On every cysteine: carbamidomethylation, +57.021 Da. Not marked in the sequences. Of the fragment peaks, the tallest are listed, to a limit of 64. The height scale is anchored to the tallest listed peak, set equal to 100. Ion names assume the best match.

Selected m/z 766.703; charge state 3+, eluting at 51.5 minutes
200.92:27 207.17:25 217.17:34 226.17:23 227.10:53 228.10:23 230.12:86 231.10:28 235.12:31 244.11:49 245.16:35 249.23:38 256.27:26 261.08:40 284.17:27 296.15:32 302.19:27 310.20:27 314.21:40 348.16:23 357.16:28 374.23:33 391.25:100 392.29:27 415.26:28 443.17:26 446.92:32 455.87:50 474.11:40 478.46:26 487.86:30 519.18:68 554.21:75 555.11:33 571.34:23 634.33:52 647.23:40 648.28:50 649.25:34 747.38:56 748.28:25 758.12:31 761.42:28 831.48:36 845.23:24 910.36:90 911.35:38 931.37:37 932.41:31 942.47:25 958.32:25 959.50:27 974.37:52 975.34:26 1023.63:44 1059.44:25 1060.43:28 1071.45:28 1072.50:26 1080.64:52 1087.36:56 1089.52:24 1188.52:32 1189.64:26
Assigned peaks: [(391.25, "y3"), (519.18, "y4"), (634.33, "y5"), (747.38, "y6"), (910.36, "y7"), (455.87, "y7 2+"), (1023.63, "y8"), (1080.64, "y9"), (217.17, "b2"), (348.16, "b3"), (415.26, "b7 2+"), (958.32, "b8"), (1071.45, "b9"), (374.23, "y6 2+ or y3-NH3"), (392.29, "y3 isotope"), (748.28, "y6 isotope"), (911.35, "y7 isotope")]
Interpretation: DTMTGHWEIM(ox)GLYIDKPFK - uncertain, 55%; DTM(ox)TGHWEIMGLYIDKPFK - uncertain, 40%
Protein match: Phosphopentomutase (drm, P46353) | Location: 86-104 | Species: Bacillus subtilis | Observed mass: 2297.087 Da

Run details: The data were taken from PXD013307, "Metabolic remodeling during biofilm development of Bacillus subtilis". Sample: Bacillus subtilis subsp. subtilis NCIB 3610 = ATCC 6051 = DSM 10. Recorded for this sample: strain: NCIB 3610; material: pellicle biofilm cells; time: 32 h. Cleaved with trypsin. Fragmentation was done with HCD. Low-resolution MS/MS; allow 0.5 m/z on fragment masses.